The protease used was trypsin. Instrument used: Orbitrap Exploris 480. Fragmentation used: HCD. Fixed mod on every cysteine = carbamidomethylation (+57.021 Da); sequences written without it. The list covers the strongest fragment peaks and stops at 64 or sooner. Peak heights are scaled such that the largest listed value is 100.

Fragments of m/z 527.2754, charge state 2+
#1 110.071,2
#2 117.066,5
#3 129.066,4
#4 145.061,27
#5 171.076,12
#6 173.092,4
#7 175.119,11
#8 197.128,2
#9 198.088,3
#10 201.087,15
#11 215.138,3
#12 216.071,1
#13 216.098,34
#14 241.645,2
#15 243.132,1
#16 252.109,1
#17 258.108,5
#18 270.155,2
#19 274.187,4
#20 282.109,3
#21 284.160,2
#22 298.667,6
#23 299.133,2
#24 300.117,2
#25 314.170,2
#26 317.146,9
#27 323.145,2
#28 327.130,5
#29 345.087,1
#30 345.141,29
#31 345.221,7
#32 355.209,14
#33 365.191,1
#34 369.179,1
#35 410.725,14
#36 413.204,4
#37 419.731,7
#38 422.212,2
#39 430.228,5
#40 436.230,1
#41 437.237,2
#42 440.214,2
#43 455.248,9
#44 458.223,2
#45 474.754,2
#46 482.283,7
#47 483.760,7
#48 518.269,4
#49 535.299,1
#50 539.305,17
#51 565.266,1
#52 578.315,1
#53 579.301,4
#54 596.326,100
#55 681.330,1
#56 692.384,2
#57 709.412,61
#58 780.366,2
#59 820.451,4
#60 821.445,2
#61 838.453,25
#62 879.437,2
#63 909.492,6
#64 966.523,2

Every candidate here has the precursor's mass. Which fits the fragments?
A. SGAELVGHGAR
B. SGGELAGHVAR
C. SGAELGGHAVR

Option C: SGAELGGHAVR. A count of matched b and y ions gives 17 for A, 12 for B and 21 for C.

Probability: 0.99
Matched peaks:
110.07  imm H
117.07  a2
129.07  internal GA
145.06  b2
173.09  internal AE-CO
175.12  y1
198.09  b3-H2O
201.09  internal AE
216.10  b3
252.11  internal GGH
258.11  internal GAE
270.16  y5^2
274.19  y2
298.67  y6^2
314.17  internal AEL
317.15  a4
323.15  internal GGHA
327.13  b4-H2O
345.14  b4
345.22  y3
355.21  y7^2
365.19  internal LGGH
410.73  y8-H2O^2
419.73  y8^2
430.23  a5
455.25  y9^2
458.22  b5
474.75  y10-H2O^2
482.28  y4
483.76  y10^2
518.27  precursor-H2O^2
539.31  y5
579.30  y6-NH3
596.33  y6
692.38  y7-NH3
709.41  y7
780.37  b9
838.45  y8
879.44  b10
909.49  y9